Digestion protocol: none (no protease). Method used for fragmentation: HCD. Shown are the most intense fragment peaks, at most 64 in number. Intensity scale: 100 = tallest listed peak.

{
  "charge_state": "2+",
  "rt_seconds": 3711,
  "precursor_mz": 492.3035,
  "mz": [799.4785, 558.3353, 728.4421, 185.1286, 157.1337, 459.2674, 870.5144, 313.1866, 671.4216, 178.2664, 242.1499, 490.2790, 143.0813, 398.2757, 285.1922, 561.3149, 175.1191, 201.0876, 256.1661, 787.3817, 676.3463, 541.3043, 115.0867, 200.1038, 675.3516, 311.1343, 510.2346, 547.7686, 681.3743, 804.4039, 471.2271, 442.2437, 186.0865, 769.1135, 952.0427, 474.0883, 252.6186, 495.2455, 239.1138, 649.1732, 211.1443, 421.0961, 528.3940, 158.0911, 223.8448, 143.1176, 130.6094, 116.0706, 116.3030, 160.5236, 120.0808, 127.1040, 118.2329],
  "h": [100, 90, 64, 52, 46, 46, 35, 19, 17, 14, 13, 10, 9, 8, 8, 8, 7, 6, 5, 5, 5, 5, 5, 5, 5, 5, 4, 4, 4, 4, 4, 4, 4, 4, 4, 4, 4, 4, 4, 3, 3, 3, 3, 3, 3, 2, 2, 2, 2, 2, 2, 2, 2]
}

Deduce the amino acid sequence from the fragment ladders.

With m/z 492.3035 and charge 2+, the precursor has a neutral mass of 982.592 Da.

In the y series, reading runs from the C-terminus and begins at water plus a proton (19.018):
y1 175.1191: +156.1013 = R
y? 459.2674: +284.1483 = a gap that fits Q + R (order open)
y? 558.3353: +99.0679 = V
y? 671.4216: +113.0863 = L/I
y? 728.4421: +57.0205 = G
y? 799.4785: +71.0364 = A
y? 870.5144: +71.0359 = A
Subtract the last y ion from the whole peptide (MH+): 113.09 = L/I

b series read N-terminus first; origin at a proton (1.007):
b2 185.1286: +184.1213 = a gap that fits A + L/I (order open)
b3 256.1661: +71.0375 = A
b4 313.1866: +57.0205 = G

These singly charged ions give only part of the sequence: LAAGLV[284.1483 Da]R. L is written for L/I.

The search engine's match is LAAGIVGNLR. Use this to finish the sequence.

- GNL: calculated 284.148, observed 284.1483
Peptide mass: 982.592 Da (calculated).

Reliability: confident, 99%
What each peak is: 115.0867 internal-AA-CO; 143.0813 internal-AA; 157.1337 a2; 158.0911 y1-NH3; 175.1191 y1; 185.1286 b2; 200.1038 internal-AAG; 242.1499 internal-AGI; 256.1661 b3; 285.1922 a4; 313.1866 b4; 442.2437 y4-NH3; 459.2674 y4; 541.3043 y5-NH3; 558.3353 y5; 671.4216 y6; 728.4421 y7; 799.4785 y8; 870.5144 y9